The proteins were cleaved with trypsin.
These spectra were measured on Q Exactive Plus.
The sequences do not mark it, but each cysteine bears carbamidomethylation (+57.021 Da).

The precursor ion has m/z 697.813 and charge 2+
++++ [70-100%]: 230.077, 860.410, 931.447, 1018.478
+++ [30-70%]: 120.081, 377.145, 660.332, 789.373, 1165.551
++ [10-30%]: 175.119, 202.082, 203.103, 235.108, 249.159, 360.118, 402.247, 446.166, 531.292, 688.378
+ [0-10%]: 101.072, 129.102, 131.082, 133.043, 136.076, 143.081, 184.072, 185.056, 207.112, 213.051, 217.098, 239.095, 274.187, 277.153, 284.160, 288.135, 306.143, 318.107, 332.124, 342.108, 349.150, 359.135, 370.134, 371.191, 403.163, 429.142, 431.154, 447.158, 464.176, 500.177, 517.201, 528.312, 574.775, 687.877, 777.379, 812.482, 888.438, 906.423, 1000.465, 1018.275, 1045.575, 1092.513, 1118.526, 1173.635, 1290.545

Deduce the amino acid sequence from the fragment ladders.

The precursor's neutral mass is 1393.611 Da, given m/z 697.813 and charge 2+.

Here is the y series, read from the C-terminus and starting from water plus a proton (19.018):
y1 175.119: +156.101 = R
y2 274.187: +99.068 = V
y3 402.247: +128.060 = Q
y4 531.292: +129.045 = E
y5 660.332: +129.040 = E
y6 789.373: +129.041 = E
y7 860.410: +71.037 = A
y8 931.447: +71.037 = A
y9 1018.478: +87.031 = S
y10 1165.551: +147.073 = F
From the final y ion to the full peptide (MH+): 229.07 = tentatively D + N, order unknown

Take a proton (1.007) as the start and read the b series from the N-terminus:
b2 230.077: +229.070 = tentatively D + N, order unknown
b3 377.145: +147.068 = F
b4 464.176: +87.031 = S

Partial sequence: (229.070 Da)FSAAEEEQVR.

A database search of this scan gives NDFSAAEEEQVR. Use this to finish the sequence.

229.070 = ND (calculated 229.070)
The whole peptide comes to 1393.611 Da, against 1393.611 measured.

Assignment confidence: 99%
Labelled peaks: 101.072 imm. Q | 120.081 imm. F | 143.081 int AA | 175.119 y1 | 202.082 a2 | 207.112 int FS-CO | 213.051 b2-NH3 | 217.098 int FS-H2O | 230.077 b2 | 235.108 int FS | 274.187 y2 | 288.135 int FSA-H2O | 306.143 int FSA | 349.150 a3 | 359.135 b3-H2O | 360.118 b3-NH3 | 377.145 b3 | 402.247 y3 | 446.166 b4-H2O | 464.176 b4 | 517.201 b5-H2O | 531.292 y4 | 660.332 y5 | 789.373 y6 | 860.410 y7 | 931.447 y8 | 1000.465 y9-H2O | 1018.478 y9 | 1165.551 y10